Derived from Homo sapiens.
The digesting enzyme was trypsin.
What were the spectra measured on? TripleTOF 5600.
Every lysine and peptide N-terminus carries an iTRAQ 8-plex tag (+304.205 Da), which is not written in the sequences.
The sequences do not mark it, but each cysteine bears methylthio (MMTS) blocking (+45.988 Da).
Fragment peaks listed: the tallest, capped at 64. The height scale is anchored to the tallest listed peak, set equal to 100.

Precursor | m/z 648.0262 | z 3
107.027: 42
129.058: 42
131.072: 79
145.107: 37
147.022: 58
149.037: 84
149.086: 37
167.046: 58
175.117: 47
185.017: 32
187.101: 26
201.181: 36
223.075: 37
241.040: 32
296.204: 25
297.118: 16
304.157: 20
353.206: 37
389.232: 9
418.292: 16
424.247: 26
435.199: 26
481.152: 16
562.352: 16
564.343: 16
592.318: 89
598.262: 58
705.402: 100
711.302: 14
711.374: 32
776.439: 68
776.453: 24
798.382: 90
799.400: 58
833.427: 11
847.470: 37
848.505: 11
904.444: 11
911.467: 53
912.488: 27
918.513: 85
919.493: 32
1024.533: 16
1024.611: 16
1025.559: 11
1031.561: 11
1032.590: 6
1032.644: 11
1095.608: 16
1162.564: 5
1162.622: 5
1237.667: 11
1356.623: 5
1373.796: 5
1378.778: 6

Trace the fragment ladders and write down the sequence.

The 3+ precursor ion, m/z 648.0262, has neutral mass 1941.057 Da.

y series, read from the C-terminus, starting from water plus a proton (19.018):
y1 175.117: +156.099 = R
y2 304.157: +129.040 = E
y3 435.199: +131.042 = M
y4 598.262: +163.063 = Y
y6 798.382: +200.120 = possibly L/I + S, or T + V
y7 911.467: +113.085 = L/I
y8 1024.533: +113.066 = L/I
Last y ion to MH+: 917.53 = an open gap

b ions, from the N-terminus, starting at a proton (1.007):
b(n) 592.318: +591.311 = an open gap
b(n) 705.402: +113.084 = L/I
b(n) 776.439: +71.037 = A
b(n) 847.470: +71.031 = A
b(n) 918.513: +71.043 = A

Putting the steps together: (591.311 Da)LAAALL(200.120 Da)YMER. This is not a full sequence. L is written for L/I.

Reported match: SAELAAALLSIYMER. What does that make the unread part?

591.311 Da is (itraq8)-SAE, whose residues add up to 591.317.
200.120 Da is SI, whose residues add up to 200.116.
Total: 1941.055 Da calculated, 1941.057 Da from the precursor.

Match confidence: firm
Ions assigned:
y(1)+: 175.117
y(2)+: 304.157
y(3)+: 435.199
b(3)+: 592.318
y(4)+: 598.262
b(4)+: 705.402
b(5)+: 776.439
y(6)+: 798.382
b(6)+: 847.470
y(7)+: 911.467
b(7)+: 918.513
y(8)+: 1024.533
y(11)+: 1237.667